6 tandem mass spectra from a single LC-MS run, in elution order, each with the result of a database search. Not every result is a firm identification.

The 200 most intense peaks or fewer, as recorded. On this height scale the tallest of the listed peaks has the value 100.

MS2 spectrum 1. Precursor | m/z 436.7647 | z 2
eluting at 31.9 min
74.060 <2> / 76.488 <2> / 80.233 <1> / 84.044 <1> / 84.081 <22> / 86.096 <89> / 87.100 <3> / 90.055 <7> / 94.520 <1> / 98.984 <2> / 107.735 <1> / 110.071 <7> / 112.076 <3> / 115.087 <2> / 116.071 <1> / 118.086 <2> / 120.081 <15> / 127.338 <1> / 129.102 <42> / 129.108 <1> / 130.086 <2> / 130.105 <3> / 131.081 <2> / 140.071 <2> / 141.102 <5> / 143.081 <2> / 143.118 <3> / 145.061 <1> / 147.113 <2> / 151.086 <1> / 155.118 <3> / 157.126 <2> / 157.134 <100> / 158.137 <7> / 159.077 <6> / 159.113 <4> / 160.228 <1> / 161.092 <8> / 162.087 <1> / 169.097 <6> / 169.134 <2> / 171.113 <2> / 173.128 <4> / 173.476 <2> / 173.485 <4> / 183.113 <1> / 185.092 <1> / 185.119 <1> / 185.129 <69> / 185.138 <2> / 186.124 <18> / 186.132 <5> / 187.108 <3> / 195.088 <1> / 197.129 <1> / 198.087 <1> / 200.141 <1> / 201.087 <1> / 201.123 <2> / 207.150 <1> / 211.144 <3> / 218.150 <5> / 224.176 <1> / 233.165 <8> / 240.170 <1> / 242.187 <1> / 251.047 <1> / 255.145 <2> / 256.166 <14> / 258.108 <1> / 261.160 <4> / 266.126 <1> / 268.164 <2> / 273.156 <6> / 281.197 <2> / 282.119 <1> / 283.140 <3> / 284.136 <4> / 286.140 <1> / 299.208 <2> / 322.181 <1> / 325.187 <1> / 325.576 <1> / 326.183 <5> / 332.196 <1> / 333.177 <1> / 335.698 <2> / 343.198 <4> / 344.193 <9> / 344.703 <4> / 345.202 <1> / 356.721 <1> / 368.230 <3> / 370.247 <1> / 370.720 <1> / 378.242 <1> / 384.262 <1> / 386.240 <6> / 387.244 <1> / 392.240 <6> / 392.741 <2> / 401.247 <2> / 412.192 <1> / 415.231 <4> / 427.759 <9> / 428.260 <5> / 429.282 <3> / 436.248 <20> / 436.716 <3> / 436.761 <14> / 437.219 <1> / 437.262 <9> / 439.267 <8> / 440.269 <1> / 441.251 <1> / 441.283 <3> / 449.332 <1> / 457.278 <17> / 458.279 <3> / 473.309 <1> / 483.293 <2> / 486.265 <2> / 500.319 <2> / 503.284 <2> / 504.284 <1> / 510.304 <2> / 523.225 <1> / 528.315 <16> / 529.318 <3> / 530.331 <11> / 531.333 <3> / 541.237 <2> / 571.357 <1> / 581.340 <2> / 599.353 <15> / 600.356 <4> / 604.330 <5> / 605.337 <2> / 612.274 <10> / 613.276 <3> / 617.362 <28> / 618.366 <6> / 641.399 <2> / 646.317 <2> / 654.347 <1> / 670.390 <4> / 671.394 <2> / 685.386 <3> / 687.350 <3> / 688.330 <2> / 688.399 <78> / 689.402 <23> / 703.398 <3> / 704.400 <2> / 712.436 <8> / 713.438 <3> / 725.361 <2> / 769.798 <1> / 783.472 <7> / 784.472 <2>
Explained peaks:
m/z 90.055: y1 +A
m/z 161.092: y2 +A
m/z 473.309: y5 +KIA
m/z 530.331: y6 +G
m/z 617.362: y7 +S
m/z 688.399: y8 +A
m/z 344.703: y8 2+
m/z 401.247: y9 2+ +L
m/z 185.129: b2 +AL
m/z 256.166: b3 +A
m/z 343.198: b4 +S
m/z 528.315: b6 +GK
m/z 641.399: b7 +I
m/z 712.436: b8 +A
m/z 356.721: b8 2+
m/z 783.472: b9 +A
m/z 392.240: b9 2+
m/z 143.081: y2-H2O
m/z 599.353: y7-H2O
m/z 670.390: y8-H2O
m/z 335.698: y8-H2O 2+
m/z 325.187: b4-H2O
m/z 510.304: b6-H2O
m/z 157.134: a2
m/z 500.319: a6
m/z 427.759: p-H2O 2+
m/z 436.761: p 2+
m/z 131.081: AS-CO internal
m/z 145.061: SG internal
m/z 159.077: AS internal
m/z 186.124: GK internal
m/z 242.187: KI internal
m/z 255.145: SGK-H2O internal
m/z 273.156: SGK internal
m/z 299.208: GKI internal
m/z 344.193: ASGK internal
m/z 370.247: GKIA internal
m/z 384.262: KIAA internal
m/z 386.240: SGKI internal
m/z 84.081: immonium K-NH3
m/z 86.096: immonium L/I
m/z 87.100: immonium L/I iso1
m/z 158.137: a2 iso1
m/z 186.132: b2 iso1
m/z 345.202: y8 2+ iso1
m/z 387.244: SGKI internal iso1
m/z 392.741: b9 2+ iso1
m/z 428.260: p-H2O 2+ iso1
m/z 437.262: p 2+ iso1
m/z 529.318: b6 iso1
m/z 531.333: y6 iso1
m/z 600.356: y7-H2O iso1
m/z 618.366: y7 iso1
m/z 671.394: y8-H2O iso1
m/z 689.402: y8 iso1
m/z 713.438: b8 iso1
m/z 784.472: b9 iso1
Matches:
#1 ALASGKIAAA (98%)

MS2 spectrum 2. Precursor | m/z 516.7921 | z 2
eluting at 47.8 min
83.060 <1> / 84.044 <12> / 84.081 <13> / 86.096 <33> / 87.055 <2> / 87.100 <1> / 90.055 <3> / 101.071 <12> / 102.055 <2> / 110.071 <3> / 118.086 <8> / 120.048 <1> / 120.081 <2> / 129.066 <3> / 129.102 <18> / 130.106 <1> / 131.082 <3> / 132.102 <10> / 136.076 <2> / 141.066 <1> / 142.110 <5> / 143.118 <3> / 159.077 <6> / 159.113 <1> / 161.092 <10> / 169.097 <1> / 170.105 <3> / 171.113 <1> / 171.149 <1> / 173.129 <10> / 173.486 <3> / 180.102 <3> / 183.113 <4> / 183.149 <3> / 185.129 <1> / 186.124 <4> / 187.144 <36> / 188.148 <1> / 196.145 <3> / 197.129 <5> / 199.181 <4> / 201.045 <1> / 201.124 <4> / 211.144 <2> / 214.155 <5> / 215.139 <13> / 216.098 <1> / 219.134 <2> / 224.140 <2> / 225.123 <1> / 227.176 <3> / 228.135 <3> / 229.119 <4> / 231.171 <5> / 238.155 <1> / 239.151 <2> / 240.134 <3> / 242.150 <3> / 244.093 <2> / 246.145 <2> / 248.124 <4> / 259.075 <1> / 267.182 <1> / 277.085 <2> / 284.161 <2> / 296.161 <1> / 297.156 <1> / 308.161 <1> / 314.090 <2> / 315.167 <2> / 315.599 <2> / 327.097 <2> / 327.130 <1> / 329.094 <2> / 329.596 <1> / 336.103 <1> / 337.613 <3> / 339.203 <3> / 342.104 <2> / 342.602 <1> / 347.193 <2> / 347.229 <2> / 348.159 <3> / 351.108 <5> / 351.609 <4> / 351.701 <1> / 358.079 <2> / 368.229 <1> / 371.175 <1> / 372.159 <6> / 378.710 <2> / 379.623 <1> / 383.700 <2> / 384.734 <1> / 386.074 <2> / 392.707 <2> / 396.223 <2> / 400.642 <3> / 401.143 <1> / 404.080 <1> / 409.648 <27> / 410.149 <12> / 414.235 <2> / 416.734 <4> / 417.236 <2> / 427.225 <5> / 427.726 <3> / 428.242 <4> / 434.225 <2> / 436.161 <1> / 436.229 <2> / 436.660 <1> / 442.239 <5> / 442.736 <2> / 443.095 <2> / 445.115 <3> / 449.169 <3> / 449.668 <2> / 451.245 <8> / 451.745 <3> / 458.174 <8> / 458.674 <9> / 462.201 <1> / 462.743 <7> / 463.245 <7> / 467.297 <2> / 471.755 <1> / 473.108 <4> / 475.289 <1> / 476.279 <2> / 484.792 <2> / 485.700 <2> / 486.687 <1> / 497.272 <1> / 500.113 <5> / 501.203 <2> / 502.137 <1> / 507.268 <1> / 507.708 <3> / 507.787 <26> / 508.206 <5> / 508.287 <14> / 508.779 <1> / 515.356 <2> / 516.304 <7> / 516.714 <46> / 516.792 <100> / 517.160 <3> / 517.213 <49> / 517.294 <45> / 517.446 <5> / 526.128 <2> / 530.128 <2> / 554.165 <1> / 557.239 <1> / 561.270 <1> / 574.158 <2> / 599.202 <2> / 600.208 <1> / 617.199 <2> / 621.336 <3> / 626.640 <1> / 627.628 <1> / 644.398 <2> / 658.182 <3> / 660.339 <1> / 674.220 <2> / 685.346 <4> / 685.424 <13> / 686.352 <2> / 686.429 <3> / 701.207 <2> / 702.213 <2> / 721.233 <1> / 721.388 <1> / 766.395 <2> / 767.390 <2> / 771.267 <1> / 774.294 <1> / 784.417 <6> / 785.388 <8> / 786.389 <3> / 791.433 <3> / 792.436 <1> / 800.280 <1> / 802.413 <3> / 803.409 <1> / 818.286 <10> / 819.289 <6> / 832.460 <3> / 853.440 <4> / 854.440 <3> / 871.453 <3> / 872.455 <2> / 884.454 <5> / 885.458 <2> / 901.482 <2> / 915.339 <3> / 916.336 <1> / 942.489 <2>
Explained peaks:
m/z 132.102: y1 +I
m/z 219.134: y2 +S
m/z 347.229: y3 +K
m/z 475.289: y4 +Q
m/z 685.424: y6 +PL
m/z 832.460: y7 +M[Oxidation]
m/z 416.734: y7 2+
m/z 201.124: b2 +SL
m/z 348.159: b3 +M[Oxidation]
m/z 901.482: b8
m/z 451.245: b8 2+
m/z 384.734: y7-CH4SO 2+
m/z 183.113: b2-H2O
m/z 284.161: b3-CH4SO
m/z 884.454: b8-NH3
m/z 442.239: b8-H2O 2+
m/z 173.129: a2
m/z 484.792: p-CH4SO 2+
m/z 507.787: p-H2O 2+
m/z 516.792: p 2+
m/z 339.203: PLQ internal
m/z 467.297: PLQK internal
m/z 84.044: immonium Q-NH3
m/z 84.081: immonium K-NH3
m/z 86.096: immonium L/I
m/z 101.071: immonium Q
m/z 87.100: immonium L/I iso1
m/z 417.236: y7 2+ iso1
m/z 451.745: b8 2+ iso1
m/z 508.287: p-H2O 2+ iso1
m/z 517.294: p 2+ iso1
m/z 686.429: y6 iso1
m/z 885.458: b8-NH3 iso1
Matches:
#1 SLM[Oxidation]PLQKSI (45%)
#2 QLM[Oxidation]EGKVVL (5%)
The evidence is split between these peptides.

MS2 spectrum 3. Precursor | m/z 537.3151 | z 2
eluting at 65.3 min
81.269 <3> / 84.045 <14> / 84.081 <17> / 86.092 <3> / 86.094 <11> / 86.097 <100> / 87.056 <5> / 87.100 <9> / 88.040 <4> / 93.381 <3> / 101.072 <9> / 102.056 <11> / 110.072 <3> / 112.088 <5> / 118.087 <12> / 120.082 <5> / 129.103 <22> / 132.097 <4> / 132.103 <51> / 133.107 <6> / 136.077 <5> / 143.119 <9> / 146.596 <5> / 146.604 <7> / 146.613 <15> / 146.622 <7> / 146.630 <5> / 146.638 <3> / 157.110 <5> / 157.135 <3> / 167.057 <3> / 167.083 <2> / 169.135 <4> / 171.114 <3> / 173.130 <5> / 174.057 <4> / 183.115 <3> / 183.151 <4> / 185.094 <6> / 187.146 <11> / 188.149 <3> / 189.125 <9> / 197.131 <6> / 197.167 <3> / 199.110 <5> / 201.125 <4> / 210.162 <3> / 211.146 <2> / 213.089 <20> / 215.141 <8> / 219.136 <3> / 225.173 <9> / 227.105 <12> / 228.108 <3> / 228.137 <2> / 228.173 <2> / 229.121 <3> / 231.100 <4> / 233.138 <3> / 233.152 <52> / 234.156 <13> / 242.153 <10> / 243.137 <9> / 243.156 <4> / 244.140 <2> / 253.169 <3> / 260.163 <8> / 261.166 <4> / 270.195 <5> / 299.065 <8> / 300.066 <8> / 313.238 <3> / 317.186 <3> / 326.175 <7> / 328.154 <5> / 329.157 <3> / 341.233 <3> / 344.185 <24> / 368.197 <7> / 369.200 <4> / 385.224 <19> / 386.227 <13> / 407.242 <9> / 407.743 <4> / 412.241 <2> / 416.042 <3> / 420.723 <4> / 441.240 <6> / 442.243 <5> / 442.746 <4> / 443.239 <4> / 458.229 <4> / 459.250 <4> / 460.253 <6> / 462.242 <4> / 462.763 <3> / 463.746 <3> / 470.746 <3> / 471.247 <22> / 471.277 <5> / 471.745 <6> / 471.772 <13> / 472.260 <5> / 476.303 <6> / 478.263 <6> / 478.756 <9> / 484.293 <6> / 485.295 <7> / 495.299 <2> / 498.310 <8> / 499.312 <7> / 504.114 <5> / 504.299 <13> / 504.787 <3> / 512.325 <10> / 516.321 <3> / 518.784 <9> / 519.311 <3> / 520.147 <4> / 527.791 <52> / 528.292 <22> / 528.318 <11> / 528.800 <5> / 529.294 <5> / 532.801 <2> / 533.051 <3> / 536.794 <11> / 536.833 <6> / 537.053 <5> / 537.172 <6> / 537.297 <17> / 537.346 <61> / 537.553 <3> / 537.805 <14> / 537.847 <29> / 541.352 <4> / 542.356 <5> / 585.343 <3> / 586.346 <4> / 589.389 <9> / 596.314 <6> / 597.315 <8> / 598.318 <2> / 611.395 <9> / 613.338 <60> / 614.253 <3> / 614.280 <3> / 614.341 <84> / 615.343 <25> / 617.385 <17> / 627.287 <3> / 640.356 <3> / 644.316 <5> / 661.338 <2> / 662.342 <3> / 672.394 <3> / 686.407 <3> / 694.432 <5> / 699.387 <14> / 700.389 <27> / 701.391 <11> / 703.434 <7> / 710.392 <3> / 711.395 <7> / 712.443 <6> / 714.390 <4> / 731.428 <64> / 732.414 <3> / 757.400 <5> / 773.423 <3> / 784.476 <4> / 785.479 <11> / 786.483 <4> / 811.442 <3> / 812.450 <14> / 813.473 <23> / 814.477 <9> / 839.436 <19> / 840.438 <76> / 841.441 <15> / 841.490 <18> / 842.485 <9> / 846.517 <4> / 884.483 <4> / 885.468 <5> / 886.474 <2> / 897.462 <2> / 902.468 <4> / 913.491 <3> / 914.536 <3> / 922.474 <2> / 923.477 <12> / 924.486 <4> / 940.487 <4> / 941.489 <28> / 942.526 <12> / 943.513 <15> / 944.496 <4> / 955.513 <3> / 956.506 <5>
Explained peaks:
m/z 132.103: y1 +I
m/z 233.152: y2 +T
m/z 270.195: b2 +RL
m/z 512.325: b4 +IE
m/z 611.395: b5 +V
m/z 712.443: b6 +T
m/z 841.490: b7 +E
m/z 471.772: b8 2+ +T
m/z 215.141: y2-H2O
m/z 344.185: y3-H2O
m/z 253.169: b2-NH3
m/z 495.299: b4-NH3
m/z 694.432: b6-H2O
m/z 412.241: b7-H2O 2+
m/z 462.763: b8-H2O 2+
m/z 528.318: p-H2O 2+
m/z 84.045: immonium E-H2O
m/z 86.097: immonium L/I
m/z 102.056: immonium E
m/z 112.088: immonium R-NH3
m/z 87.100: immonium L/I iso1
m/z 133.107: y1 iso1
m/z 234.156: y2 iso1
Matches:
#1 RLIEVTETI (95%)
Probably mixed in: RLAYINPDL [z=2] - b3 341.233, y4 458.229, b4 504.299, b5 617.385, b6 731.428, b8 943.513

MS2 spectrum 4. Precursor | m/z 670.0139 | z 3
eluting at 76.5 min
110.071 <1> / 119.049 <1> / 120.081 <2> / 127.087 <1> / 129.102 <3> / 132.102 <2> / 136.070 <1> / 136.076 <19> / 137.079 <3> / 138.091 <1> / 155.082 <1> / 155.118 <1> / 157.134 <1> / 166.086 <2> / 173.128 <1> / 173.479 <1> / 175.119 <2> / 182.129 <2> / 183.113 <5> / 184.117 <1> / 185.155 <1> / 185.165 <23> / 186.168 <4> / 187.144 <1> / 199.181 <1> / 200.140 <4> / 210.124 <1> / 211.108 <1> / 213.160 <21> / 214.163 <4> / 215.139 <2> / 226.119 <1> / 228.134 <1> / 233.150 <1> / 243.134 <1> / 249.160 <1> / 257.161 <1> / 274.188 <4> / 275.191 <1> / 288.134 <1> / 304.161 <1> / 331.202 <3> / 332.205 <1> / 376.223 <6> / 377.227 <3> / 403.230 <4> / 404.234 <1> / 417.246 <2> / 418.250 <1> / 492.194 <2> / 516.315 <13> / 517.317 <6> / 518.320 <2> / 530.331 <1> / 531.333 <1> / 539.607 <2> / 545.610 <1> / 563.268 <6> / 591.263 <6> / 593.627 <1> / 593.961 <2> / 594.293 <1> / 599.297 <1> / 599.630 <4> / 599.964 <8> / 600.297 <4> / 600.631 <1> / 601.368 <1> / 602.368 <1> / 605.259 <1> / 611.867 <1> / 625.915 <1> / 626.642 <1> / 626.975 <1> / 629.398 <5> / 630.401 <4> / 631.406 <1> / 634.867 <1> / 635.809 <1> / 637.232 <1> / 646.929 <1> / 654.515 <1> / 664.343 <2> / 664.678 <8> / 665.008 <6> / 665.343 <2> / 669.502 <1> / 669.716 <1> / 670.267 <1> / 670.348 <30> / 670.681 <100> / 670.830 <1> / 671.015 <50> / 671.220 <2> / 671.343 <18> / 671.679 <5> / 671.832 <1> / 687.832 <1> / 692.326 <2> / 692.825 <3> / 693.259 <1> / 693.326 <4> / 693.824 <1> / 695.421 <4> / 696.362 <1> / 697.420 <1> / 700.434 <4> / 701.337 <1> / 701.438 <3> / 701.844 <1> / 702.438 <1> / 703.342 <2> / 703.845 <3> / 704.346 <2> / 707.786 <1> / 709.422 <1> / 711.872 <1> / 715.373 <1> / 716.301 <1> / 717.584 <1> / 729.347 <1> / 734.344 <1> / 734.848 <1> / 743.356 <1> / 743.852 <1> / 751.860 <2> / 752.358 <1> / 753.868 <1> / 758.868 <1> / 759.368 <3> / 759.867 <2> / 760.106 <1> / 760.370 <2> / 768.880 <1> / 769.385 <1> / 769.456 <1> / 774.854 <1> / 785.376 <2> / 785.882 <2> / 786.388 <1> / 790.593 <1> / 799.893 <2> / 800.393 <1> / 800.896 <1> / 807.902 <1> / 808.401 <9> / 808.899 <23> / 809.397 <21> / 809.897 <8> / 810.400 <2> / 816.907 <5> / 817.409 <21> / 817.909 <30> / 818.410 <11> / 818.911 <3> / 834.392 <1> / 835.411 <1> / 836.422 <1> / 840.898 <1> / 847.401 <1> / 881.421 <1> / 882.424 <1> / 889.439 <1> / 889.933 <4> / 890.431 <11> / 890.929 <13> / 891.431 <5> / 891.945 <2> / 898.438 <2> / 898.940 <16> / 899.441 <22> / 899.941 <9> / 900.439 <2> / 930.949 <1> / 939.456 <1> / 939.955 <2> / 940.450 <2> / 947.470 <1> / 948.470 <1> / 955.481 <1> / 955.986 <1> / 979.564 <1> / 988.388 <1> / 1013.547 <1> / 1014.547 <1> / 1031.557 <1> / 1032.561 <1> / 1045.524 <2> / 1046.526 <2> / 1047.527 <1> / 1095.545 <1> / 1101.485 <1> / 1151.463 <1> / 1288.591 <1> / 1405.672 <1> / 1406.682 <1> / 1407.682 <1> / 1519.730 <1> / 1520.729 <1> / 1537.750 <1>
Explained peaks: no assignments
Matches: not identified

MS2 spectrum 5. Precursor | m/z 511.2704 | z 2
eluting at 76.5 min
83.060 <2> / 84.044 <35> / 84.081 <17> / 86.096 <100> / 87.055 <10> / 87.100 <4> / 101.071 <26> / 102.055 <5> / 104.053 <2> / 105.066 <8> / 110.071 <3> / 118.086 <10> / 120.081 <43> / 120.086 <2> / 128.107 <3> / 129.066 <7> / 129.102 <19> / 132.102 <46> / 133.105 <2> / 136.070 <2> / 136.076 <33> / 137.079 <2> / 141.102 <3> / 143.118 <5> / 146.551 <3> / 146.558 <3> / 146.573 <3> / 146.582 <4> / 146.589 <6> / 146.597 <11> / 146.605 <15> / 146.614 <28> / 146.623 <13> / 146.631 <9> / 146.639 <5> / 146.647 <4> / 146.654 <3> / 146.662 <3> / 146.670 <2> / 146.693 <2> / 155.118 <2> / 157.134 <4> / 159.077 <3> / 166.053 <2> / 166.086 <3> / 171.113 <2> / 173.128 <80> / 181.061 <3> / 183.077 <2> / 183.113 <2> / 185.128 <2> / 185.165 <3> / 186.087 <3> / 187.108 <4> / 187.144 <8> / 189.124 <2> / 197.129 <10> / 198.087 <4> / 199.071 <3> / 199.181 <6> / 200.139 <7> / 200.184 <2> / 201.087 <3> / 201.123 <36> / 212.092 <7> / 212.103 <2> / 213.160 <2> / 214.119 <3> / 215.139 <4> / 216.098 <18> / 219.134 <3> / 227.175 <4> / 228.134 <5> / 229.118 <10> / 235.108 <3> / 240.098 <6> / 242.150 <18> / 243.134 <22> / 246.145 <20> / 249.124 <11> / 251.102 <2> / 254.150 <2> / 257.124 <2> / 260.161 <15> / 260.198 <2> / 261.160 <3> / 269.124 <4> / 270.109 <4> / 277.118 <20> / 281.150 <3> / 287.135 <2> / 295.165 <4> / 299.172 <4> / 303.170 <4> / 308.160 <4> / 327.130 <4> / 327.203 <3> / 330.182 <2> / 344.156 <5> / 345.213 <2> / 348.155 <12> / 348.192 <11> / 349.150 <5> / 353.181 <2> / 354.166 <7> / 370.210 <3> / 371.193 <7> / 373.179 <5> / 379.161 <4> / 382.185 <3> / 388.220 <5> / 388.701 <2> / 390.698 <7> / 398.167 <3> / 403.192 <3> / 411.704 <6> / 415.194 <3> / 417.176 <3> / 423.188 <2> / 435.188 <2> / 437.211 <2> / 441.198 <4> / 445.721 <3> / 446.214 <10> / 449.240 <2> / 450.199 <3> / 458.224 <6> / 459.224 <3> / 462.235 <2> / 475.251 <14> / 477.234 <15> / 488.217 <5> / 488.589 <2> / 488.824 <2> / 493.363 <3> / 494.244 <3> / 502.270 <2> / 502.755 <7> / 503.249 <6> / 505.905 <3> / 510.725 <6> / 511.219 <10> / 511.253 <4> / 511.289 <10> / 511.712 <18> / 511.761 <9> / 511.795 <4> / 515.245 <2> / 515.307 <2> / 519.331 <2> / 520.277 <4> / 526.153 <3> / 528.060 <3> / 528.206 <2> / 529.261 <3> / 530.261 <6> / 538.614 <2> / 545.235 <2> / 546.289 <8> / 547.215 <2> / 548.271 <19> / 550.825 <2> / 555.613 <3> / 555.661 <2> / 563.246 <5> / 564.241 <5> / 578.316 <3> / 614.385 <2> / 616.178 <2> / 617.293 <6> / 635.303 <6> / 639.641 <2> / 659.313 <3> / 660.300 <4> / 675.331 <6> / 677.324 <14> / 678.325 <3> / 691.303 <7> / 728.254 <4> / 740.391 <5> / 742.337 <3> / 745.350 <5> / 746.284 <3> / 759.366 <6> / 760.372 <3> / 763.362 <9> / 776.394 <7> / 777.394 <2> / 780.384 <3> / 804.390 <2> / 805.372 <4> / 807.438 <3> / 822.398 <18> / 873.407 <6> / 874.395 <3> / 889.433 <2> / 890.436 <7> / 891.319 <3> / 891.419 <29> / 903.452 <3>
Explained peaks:
m/z 132.102: y1 +L
m/z 246.145: y2 +N
m/z 345.213: y3 +V
m/z 216.098: b2 +SQ
m/z 379.161: b3 +Y
m/z 450.199: b4 +A
m/z 564.241: b5 +N
m/z 677.324: b6 +I
m/z 776.394: b7 +V
m/z 890.436: b8 +N
m/z 228.134: y2-H2O
m/z 229.118: y2-NH3
m/z 327.203: y3-H2O
m/z 198.087: b2-H2O
m/z 199.071: b2-NH3
m/z 547.215: b5-NH3
m/z 659.313: b6-H2O
m/z 660.300: b6-NH3
m/z 759.366: b7-NH3
m/z 873.407: b8-NH3
m/z 502.755: p-NH3 2+
m/z 299.172: ANI internal
m/z 349.150: YAN internal
m/z 462.235: YANI internal
m/z 84.044: immonium Q-NH3
m/z 86.096: immonium L/I
m/z 87.055: immonium N
m/z 101.071: immonium Q
m/z 136.076: immonium Y
m/z 87.100: immonium L/I iso1
m/z 133.105: y1 iso1
m/z 137.079: immonium Y iso1
m/z 678.325: b6 iso1
m/z 760.372: b7-NH3 iso1
m/z 777.394: b7 iso1
Matches:
#1 SQYANIVNL (95%)
Probably mixed in: SLFEASQQL [z=2] - b2 201.123, y2 260.161, b3 348.192, y3 388.220, y4 475.251, b4 477.234, y5 546.289, b5 548.271, b6 635.303, y6 675.331, b7 763.362, y7 822.398, b8 891.419

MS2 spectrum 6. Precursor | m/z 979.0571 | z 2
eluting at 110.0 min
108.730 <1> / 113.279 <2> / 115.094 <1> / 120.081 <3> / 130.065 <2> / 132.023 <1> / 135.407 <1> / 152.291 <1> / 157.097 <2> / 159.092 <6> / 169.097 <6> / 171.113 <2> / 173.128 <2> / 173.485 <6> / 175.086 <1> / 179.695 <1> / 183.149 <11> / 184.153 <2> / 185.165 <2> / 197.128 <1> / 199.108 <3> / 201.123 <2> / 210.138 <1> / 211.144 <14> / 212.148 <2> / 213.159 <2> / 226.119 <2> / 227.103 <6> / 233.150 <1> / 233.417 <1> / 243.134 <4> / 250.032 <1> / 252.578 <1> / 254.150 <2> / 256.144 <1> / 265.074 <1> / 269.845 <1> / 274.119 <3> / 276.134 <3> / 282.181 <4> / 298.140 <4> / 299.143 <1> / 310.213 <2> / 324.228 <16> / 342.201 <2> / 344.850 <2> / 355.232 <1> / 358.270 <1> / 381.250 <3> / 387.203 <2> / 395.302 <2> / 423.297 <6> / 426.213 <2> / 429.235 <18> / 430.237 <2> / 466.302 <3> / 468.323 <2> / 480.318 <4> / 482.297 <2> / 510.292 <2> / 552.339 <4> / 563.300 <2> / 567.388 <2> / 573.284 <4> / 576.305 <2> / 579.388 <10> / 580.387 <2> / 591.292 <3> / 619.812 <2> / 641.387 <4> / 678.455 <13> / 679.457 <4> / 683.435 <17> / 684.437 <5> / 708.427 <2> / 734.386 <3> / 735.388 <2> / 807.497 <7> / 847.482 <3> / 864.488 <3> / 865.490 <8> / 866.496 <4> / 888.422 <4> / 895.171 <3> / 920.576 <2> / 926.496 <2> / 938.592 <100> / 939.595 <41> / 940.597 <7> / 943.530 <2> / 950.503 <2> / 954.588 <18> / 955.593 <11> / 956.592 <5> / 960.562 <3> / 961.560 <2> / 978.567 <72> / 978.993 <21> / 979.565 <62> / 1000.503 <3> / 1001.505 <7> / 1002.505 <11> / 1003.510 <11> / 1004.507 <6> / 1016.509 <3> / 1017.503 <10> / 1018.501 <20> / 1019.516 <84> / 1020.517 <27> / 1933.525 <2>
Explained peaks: no assignments
Matches: unknown

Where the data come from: Sample species: Homo sapiens. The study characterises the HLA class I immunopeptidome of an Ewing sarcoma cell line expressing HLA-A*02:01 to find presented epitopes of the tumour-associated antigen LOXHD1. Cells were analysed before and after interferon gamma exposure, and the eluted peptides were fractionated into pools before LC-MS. Recorded for this sample: run type: fraction series; strain: SK-N-MC expressing HLA-A*02:01; material: cells; health: Ewing sarcoma; treatment: interferon gamma; dose: 100 IU/mL; time: 24 h; extract: HLA class I peptides (bb7.2 immunoprecipitation); fraction: 1. Prep note: protease digestion skipped. Fragmentation was carried out by HCD, with Orbitrap Fusion as the instrument.